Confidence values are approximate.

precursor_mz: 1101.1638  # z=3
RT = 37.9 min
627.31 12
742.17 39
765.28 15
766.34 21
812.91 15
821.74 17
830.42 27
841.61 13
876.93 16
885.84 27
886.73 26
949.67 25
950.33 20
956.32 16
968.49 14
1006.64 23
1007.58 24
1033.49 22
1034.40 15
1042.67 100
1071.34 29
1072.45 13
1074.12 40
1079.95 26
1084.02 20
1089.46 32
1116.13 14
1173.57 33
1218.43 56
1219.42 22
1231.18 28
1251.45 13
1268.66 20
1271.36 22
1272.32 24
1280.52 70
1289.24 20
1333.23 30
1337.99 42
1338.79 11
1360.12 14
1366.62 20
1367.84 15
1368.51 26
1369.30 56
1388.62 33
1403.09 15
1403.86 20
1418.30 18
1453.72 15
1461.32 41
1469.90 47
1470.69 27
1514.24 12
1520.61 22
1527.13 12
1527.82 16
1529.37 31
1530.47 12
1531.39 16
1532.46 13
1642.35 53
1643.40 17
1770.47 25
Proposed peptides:
- M(ox)TM(ox)AVAESLREDYLQQNAFDDVDTYTSR | secure
Modifications: oxidation on M1 and oxidation on M3
Molecular formula: C138H213N37O53S2
Calculated monoisotopic mass: 3300.4551 Da
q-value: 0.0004
From protein: V-type ATP synthase alpha chain (atpA, A0A2T5IRF4)
Location: 488-515
Organism: Trichococcus patagoniensis
Neutral mass: 3300.470 Da
Residues the ladder does not order: M1-T2, S8-E11, S27-R28
Fragment ions: 627.31 is y5; 742.17 is y6; 765.28 is b13^2; 766.34 is y13^2 or b7; 812.91 is b14-H2O^2; 830.42 is y14^2; 876.93 is b15-H2O^2; 885.84 is b15^2; 949.67 is b16^2; 956.32 is y8; 968.49 is y16^2; 1006.64 is b17^2; 1033.49 is b18-H2O^2; 1042.67 is b18^2; 1071.34 is y9; 1072.45 is y9 M+1; 1116.13 is b19^2; 1173.57 is b20^2; 1218.43 is y10; 1219.42 is y10 M+1; 1231.18 is b21^2; 1251.45 is b11; 1268.66 is y21^2; 1271.36 is y11-H2O or b22-H2O^2; 1280.52 is b22^2; 1289.24 is y11; 1333.23 is y22^2; 1337.99 is b23^2; 1368.51 is y23^2; 1388.62 is b24^2; 1418.30 is y24^2; 1453.72 is y25^2; 1469.90 is b25^2; 1520.61 is b26^2; 1527.13 is y26^2; 1529.37 is b13; 1530.47 is b13 M+1; 1531.39 is y13; 1532.46 is y13 M+1; 1642.35 is b14; 1643.40 is b14 M+1; 1770.47 is b15

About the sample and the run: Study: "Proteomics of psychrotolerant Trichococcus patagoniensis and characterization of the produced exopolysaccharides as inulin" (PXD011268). Taxon: Trichococcus patagoniensis. Sample conditions: strain: DSM 18806T; material: cells; treatment: growth at 0 °C; extract: French press lysate, in-gel tryptic digest; fraction: gel slice b. The digesting enzyme was trypsin. Tandem mass spectra were obtained on LTQ Orbitrap by means of CID fragmentation. Low-resolution MS/MS; allow 0.5 m/z on fragment masses.